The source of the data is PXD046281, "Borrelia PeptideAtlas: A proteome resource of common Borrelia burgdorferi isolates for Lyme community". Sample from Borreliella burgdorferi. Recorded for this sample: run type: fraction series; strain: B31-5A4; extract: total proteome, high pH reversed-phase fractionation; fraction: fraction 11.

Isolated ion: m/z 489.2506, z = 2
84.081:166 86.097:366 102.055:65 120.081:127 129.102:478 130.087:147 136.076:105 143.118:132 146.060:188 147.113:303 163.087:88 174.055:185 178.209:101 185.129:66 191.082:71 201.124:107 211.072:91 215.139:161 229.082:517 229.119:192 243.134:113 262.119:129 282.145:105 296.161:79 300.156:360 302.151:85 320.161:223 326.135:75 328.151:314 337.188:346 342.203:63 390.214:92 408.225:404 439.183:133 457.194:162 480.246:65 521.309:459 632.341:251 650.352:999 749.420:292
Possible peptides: no peptide assigned